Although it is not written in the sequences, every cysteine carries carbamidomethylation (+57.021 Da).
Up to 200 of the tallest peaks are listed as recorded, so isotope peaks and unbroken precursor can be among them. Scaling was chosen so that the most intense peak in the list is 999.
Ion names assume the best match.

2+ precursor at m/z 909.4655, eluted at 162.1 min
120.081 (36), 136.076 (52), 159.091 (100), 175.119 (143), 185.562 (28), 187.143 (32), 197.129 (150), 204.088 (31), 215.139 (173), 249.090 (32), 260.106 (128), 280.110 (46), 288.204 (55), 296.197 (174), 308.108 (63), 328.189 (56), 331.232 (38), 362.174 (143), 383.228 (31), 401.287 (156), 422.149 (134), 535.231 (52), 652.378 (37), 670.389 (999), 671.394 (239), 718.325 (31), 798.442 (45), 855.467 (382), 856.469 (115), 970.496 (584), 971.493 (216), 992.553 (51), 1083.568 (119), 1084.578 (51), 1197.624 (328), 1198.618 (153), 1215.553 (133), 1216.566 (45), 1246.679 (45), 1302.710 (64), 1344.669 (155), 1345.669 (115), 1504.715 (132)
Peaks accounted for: 175.12: y1 +R, 288.20: y2 +L, 401.29: y3 +I, 670.39: y6 +PGD, 798.44: y7 +Q, 855.47: y8 +G, 970.50: y9 +D, 1083.57: y10 +I, 1197.62: y11 +N, 1504.72: y13 +CF, 215.14: b2 +LT, 652.38: y6-H2O, 197.13: b2-H2O, 296.20: b3-H2O, 718.33: b6-NH3, 187.14: a2, 260.11: int. VC, 280.11: int. CF-CO, 308.11: int. CF, 422.15: int. CFN, 535.23: int. CFNI, 120.08: imm. F, 671.39: y6 M+1, 856.47: y8 M+1, 971.49: y9 M+1, 1084.58: y10 M+1, 1198.62: y11 M+1
Possible identities:
1) LTVCFNIDGQPGDILR [99%]
Calculated mass: 1816.9142 Da
Precursor error: +1.3 ppm
Share of listed intensity explained: 81%
Bonds covered: 11 of 15
Protein match: Inter-alpha-trypsin inhibitor heavy chain 5 (ITIH5, F7A9P0)
Protein positions: 693-708
Precursor neutral mass: 1816.916 Da
Stretches of unproven order: L1-T2, C4-F5, P11-D13

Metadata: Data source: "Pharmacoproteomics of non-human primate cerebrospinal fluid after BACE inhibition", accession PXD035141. The origin of the sample is Macaca mulatta. The sample: material: cerebrospinal fluid. The protease used was trypsin. Acquisition: HCD on Q Exactive.